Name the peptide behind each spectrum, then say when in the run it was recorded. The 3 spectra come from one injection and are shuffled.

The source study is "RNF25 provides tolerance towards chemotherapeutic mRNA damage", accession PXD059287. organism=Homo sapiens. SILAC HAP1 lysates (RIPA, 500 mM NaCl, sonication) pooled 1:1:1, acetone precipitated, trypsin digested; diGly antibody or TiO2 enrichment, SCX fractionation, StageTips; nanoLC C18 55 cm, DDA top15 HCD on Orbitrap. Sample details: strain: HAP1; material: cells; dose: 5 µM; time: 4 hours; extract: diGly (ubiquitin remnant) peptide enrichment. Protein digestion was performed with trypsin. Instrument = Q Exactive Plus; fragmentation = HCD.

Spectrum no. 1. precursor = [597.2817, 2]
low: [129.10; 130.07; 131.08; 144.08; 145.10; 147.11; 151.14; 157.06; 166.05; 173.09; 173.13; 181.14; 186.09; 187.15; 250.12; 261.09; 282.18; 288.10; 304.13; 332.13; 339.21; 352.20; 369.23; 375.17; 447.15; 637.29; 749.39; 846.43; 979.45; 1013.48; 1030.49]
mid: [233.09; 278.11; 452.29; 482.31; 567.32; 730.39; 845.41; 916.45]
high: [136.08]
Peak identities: 181.14 -> y1 +R(+6); 339.21 -> y3 +SA; 452.29 -> y4 +L; 567.32 -> y5 +D; 730.39 -> y6 +Y; 845.41 -> y7 +D; 916.45 -> y8 +A; 1030.49 -> y9 +N; 278.11 -> b2 +YN; 261.09 -> b2-NH3; 332.13 -> b3-NH3; 447.15 -> b4-NH3; 250.12 -> a2; 186.09 -> int. NA; 136.08 -> imm(Y)
Match: YNADYDLSAR(+6)
Confidence in the match: 0.99
Next best: none
RT: 36.0 min

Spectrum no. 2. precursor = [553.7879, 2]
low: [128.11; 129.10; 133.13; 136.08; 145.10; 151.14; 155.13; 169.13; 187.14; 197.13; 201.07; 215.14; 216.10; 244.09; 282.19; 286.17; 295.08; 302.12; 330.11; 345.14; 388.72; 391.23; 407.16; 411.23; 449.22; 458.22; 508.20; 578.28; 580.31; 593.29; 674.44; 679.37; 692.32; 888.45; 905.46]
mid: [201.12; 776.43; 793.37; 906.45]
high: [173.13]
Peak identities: 155.13 -> y1 +K(+8); 286.17 -> y2 +M; 578.28 -> y4 +EY; 692.32 -> y5 +N; 793.37 -> y6 +T; 906.45 -> y7 +I; 201.12 -> b2 +TV; 173.13 -> a2; 187.14 -> int. IT-CO; 197.13 -> int. IT-H2O; 215.14 -> int. IT; 216.10 -> int. TN; 244.09 -> int. NE; 345.14 -> int. TNE; 407.16 -> int. NEY; 458.22 -> int. ITNE; 508.20 -> int. TNEY; 136.08 -> imm(Y)
Match: TVITNEYMK(+8)
Confidence in the match: 0.99
Next best: none
RT: 37.9 min

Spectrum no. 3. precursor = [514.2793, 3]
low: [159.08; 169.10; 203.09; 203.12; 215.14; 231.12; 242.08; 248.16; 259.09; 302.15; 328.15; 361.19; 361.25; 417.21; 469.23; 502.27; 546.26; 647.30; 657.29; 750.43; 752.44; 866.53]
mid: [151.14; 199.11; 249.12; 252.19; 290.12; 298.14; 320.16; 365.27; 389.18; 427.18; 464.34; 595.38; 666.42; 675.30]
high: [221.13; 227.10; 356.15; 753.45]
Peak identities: 151.14 -> y1 +K(+4); 252.19 -> y2 +T; 365.27 -> y3 +L; 464.34 -> y4 +V; 595.38 -> y5 +M; 666.42 -> y6 +A; 753.45 -> y7 +S; 866.53 -> y8 +I; 249.12 -> b2 +TF; 320.16 -> b3 +A; 417.21 -> b4 +P; 546.26 -> b5 +E; 675.30 -> b6 +E; 302.15 -> b3-H2O; 657.29 -> b6-H2O; 221.13 -> a2; 647.30 -> a6; 159.08 -> int. SA; 169.10 -> int. AP; 199.11 -> int. PE-CO; 203.09 -> int. AM; 203.12 -> int. MV-CO; 215.14 -> int. LT; 227.10 -> int. PE; 231.12 -> int. MV; 259.09 -> int. EE; 290.12 -> int. SAM; 298.14 -> int. APE; 356.15 -> int. PEE; 389.18 -> int. SAMV; 427.18 -> int. APEE; 469.23 -> int. PEEI
Match: TFAPEEISAMVLTK(+4)
Confidence in the match: 0.99
Next best: none
RT: 72.2 min